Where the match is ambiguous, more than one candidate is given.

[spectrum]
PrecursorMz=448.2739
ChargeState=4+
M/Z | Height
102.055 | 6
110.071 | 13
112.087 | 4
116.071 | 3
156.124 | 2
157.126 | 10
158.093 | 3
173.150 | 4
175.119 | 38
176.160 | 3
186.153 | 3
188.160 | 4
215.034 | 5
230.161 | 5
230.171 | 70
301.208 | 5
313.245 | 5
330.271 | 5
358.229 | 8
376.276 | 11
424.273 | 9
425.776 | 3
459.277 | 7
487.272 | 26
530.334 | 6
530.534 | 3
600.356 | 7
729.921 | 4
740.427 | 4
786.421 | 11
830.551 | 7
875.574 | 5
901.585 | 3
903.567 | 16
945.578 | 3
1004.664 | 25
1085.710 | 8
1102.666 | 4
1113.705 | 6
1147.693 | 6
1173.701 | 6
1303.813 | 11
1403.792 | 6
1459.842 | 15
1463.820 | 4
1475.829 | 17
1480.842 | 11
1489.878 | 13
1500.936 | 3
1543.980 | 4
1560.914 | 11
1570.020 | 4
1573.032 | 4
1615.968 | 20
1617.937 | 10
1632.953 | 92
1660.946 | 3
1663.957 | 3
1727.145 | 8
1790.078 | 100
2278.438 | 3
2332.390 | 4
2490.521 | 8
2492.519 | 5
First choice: (+229.16)-AGELADK(+229.16)K(+229.16)DR (prob. 99%)
Mods: a TMT 6/10/11-plex tag on the N-terminus, a TMT 6/10/11-plex tag on K7 and a TMT 6/10/11-plex tag on K8
Calculated mass: 1789.0666 Da
Precursor mass error: -0.1 ppm
Intensity explained: 52%
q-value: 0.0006
Taxon: Homo sapiens
Observed mass: 1789.066 Da
Residues the ladder does not order: A5-D6
What each peak is:
| m/z | ion |
|---|---|
| 102.055 | immonium E |
| 112.087 | immonium R-NH3 |
| 158.093 | y1-NH3 |
| 175.119 | y1 |
| 230.171 | cleaved tag |
| 301.208 | b1 |
| 358.229 | b2 |
| 459.277 | a3 |
| 487.272 | b3 |
| 600.356 | b4 |
| 786.421 | b6 |
| 830.551 | int(DK(+229.16)K(+229.16)) |
| 901.585 | int(ADK(+229.16)K(+229.16)) |
| 945.578 | int(DK(+229.16)K(+229.16)D) |
| 1004.664 | y4 |
| 1102.666 | y5-NH3 |
| 1173.701 | y6-NH3 |
| 1303.813 | y7 |
| 1489.878 | y9 |
| 1500.936 | b8 |
| 1615.968 | b9 |
| 1790.078 | precursor |

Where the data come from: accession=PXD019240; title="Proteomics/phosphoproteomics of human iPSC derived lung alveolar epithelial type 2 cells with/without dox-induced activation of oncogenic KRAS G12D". The sample was taken from Homo sapiens. Conditions of this sample: strain: iPSC line with NKX2-1 GFP and SFTPC tdTomato reporters; material: iPSC-derived alveolar epithelial type 2 cells; genotype: doxycycline-inducible KRAS G12D in AAVS1; extract: whole proteome; tmt mix: doxycycline vs vehicle. Digested with trypsin. Acquisition was done on Q Exactive HF-X. The peak lists were processed by MaxQuant, which moves fragments of known charge to their 1+ m/z.